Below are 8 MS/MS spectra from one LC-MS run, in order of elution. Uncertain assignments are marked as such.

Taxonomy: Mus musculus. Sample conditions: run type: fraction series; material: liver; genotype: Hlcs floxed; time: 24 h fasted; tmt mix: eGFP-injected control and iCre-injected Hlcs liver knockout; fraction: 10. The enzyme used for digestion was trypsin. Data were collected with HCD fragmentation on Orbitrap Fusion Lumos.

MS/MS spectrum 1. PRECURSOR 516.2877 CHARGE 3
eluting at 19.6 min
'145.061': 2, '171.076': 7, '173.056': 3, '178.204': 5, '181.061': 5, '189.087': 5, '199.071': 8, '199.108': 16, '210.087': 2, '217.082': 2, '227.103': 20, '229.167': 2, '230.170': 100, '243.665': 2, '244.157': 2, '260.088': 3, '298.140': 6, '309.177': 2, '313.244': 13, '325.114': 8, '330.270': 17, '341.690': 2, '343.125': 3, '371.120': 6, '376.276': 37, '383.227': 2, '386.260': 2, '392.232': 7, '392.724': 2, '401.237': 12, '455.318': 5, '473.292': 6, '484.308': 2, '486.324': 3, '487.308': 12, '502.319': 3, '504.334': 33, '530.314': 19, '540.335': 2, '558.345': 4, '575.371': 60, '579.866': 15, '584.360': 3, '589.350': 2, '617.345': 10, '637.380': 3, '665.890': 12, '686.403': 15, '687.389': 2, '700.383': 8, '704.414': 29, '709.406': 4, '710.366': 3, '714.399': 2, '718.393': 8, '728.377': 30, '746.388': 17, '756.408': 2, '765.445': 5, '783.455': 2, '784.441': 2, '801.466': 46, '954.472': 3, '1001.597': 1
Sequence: unassigned

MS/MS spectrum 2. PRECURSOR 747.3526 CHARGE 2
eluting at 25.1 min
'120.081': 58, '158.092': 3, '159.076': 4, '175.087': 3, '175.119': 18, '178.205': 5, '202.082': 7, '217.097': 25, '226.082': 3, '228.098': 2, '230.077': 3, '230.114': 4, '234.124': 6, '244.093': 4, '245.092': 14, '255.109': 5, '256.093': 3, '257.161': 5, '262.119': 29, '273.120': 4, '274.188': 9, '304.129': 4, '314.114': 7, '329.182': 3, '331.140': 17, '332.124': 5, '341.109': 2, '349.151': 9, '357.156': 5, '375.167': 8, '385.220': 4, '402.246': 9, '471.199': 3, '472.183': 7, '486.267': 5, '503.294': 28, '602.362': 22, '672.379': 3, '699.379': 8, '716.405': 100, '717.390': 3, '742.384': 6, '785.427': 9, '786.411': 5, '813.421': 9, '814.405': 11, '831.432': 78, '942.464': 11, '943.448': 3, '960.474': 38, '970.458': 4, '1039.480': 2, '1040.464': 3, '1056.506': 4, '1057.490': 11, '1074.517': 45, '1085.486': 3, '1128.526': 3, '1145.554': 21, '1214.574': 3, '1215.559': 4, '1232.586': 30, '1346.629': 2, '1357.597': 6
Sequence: unidentified

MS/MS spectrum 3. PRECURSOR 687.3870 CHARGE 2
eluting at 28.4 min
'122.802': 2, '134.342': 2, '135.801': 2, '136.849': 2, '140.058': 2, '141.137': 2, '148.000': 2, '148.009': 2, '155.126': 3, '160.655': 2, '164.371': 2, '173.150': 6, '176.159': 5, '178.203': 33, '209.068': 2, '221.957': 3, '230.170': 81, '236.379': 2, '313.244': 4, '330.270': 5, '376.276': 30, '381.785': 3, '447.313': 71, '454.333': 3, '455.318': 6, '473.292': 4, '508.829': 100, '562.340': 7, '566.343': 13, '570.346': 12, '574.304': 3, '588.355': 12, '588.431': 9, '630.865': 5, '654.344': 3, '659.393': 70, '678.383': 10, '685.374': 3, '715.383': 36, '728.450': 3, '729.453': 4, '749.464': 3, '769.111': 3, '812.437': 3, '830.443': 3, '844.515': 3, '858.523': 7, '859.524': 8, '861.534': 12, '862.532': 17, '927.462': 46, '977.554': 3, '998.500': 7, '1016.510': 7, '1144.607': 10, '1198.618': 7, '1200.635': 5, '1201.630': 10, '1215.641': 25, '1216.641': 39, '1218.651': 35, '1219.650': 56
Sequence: [Acetyl]-AEDK[TMT6plex]PDAK[TMT6plex]
Probability correct: 98%
Modifications: acetylation on the N-terminus, a TMT 6/10/11-plex tag on K4 and a TMT 6/10/11-plex tag on K8
Elemental formula: C54[13C]8H102N12[15N]2O20
Monoisotopic mass: 1372.7604 Da
Error: -0.7 ppm
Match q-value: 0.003
Species: Mus musculus
Order taken from the database: none
Peak labels: 230.170 (whole tag), 376.276 (y1), 447.313 (y2), 455.318 (K[TMT6plex]P internal), 473.292 (DK[TMT6plex] internal), 508.829 (y5++), 562.340 (y3), 566.343 (y6++), 570.346 (DK[TMT6plex]P internal), 630.865 (y7++), 659.393 (y4), 678.383 (p-H2O++), 685.374 (DK[TMT6plex]PD internal), 715.383 (b4), 812.437 (b5), 927.462 (b6), 998.500 (b7)

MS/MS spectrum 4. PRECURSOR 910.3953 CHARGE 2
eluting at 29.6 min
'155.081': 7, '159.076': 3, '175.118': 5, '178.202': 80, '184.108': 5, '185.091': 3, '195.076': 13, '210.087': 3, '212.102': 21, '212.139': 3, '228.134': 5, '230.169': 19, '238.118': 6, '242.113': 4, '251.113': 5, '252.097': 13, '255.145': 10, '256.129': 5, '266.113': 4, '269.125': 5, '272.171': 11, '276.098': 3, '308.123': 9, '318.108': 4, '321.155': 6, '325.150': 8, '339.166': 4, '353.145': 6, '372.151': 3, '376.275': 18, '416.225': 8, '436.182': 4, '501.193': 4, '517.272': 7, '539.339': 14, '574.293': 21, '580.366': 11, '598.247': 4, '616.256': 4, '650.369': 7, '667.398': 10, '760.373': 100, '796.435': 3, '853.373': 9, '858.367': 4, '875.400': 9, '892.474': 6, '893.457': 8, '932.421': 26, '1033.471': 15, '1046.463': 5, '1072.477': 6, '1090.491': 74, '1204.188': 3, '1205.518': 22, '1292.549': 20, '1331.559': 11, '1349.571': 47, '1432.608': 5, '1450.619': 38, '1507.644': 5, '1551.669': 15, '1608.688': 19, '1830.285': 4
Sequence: unidentified

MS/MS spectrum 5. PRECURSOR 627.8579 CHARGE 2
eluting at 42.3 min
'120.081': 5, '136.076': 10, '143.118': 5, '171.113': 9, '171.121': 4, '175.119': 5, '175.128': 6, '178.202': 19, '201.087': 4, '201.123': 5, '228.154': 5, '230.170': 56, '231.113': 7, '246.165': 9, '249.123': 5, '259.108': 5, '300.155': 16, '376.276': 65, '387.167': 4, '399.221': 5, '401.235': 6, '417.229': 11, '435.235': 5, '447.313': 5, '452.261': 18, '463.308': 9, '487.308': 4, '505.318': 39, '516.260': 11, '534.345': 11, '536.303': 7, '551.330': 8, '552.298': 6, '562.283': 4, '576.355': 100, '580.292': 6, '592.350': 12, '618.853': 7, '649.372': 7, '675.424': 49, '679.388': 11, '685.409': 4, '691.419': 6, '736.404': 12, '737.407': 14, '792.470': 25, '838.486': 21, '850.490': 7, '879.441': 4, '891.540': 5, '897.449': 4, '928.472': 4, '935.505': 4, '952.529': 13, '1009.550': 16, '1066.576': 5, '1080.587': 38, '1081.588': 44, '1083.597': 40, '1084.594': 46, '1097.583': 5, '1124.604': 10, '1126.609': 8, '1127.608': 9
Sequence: no peptide assigned

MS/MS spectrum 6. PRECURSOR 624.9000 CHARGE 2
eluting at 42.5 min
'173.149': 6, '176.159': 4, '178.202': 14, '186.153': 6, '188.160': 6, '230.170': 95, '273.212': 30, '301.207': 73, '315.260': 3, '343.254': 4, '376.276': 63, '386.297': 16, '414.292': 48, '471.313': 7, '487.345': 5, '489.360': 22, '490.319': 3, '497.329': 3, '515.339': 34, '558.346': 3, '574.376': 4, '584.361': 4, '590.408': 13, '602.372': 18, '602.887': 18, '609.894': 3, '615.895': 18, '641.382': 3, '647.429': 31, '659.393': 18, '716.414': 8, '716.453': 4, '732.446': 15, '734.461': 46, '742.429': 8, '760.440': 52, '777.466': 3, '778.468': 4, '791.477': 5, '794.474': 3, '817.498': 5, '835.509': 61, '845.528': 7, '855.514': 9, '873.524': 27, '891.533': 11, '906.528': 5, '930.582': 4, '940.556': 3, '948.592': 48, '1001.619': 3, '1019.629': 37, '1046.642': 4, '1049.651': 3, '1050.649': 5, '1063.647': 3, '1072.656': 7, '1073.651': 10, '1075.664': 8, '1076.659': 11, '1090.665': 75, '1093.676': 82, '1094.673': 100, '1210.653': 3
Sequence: [TMT6plex]-IASGTTIK[TMT6plex]
Probability correct: 35%
Alternative assignments: something unlisted (65%)
Peak labels: 230.170 (whole tag), 315.260 (a1), 343.254 (b1), 376.276 (y1), 386.297 (a2), 414.292 (b2), 489.360 (y2), 558.346 (b4), 590.408 (y3), 615.895 (p-H2O++), 641.382 (b5-H2O), 659.393 (b5), 732.446 (a6), 742.429 (b6-H2O), 760.440 (b6), 817.498 (y6-H2O), 835.509 (y6), 845.528 (a7), 855.514 (b7-H2O), 873.524 (b7)

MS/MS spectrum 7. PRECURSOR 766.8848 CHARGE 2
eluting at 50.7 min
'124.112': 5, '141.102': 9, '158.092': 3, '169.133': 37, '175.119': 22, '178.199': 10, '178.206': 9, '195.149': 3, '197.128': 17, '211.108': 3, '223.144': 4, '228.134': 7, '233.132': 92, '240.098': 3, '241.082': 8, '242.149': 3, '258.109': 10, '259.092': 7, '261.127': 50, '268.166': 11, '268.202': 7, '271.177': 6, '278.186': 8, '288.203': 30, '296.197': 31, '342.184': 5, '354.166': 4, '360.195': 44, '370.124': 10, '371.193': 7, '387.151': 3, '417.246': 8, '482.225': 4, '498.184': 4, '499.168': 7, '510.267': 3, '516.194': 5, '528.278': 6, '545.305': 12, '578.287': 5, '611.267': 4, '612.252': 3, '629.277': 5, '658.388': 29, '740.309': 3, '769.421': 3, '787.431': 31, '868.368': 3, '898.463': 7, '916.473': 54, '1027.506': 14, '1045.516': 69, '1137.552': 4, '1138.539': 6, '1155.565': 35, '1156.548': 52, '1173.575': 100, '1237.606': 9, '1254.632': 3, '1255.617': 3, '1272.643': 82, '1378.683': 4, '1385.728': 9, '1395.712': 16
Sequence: no reliable match

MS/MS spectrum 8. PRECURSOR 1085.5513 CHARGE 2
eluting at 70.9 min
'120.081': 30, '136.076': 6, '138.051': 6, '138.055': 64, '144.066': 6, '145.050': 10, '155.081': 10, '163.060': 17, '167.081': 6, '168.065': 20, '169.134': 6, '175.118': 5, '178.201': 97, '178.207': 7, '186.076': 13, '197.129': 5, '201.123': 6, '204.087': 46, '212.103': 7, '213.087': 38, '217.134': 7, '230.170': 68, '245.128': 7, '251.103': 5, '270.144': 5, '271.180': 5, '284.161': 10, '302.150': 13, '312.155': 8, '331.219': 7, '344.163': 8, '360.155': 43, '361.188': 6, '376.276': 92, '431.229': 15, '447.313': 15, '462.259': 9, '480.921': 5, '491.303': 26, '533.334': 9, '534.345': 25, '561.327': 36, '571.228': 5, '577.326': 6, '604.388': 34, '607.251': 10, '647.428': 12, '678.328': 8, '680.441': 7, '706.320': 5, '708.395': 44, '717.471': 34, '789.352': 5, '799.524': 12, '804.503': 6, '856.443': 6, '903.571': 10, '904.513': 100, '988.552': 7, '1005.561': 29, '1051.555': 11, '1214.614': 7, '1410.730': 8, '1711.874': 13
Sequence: unassigned